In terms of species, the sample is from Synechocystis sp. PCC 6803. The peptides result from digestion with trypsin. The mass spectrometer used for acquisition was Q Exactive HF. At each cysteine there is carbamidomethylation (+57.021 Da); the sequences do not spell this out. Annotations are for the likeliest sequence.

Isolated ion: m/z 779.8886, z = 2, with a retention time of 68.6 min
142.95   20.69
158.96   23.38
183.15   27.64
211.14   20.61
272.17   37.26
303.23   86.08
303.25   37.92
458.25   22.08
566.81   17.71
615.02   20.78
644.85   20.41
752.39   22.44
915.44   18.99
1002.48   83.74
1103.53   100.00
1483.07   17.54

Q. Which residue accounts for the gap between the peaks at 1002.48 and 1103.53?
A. The interval measures 101.05 and matches threonine (T), residue mass 101.05.

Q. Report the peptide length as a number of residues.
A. Number of residues: 13.

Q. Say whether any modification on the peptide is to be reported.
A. No, none.

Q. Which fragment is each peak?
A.
272.17: y2
458.25: y3
752.39: y5
915.44: y6
1002.48: y7
1103.53: y8
183.15: int(PL-CO)
211.14: int(PL)

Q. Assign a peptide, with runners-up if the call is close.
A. GTSPLTSYFFWPR (prob. 99%)

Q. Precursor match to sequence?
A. The calculated value is m/z 779.8881, and the resulting error is +0.7 ppm.

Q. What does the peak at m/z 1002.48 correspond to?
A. The ion y7 accounts for m/z 1002.48: the last 7 residues (SYFFWPR), charge 1+.